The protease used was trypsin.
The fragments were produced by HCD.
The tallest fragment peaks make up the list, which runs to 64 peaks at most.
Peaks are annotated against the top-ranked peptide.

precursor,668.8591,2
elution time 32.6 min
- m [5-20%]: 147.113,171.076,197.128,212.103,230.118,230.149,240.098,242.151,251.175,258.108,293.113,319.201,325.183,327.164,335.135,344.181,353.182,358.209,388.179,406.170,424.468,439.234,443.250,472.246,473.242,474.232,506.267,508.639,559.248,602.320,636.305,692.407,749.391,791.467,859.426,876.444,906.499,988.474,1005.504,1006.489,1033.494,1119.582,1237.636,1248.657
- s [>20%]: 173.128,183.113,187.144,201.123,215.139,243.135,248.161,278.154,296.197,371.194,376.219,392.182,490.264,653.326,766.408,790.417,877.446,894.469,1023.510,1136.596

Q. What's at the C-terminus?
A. Lysine, symbol K.

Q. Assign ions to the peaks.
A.
y1 +K	147.113
y2 +T	248.161
y3 +A	319.201
y4 +G	376.219
y5 +N	490.264
y6 +Y	653.326
y6^2+	327.164
y7 +L	766.408
y8 +Q	894.469
y9 +E	1023.510
y10 +L	1136.596
y11 +T	1237.636
b2 +VT	201.123
b4 +LE	443.250
y2-H2O	230.149
y4-H2O	358.209
y6-NH3	636.305
y7-NH3	749.391
y8-NH3	877.446
y9-H2O	1005.504
y9-NH3	1006.489
b2-H2O	183.113
b3-H2O	296.197
a2	173.128
internal TL-CO	187.144
internal TL-H2O	197.128
internal TL	215.139
internal EQ-H2O	240.098
internal QL	242.151
internal LE	243.135
internal EQ	258.108
internal YNG	335.135
internal TLE	344.181
internal LEQ-H2O	353.182
internal LEQ	371.194
internal YNGA	406.170

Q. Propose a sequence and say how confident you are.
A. VTLEQLYNGATK 99%

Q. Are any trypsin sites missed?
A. None were missed.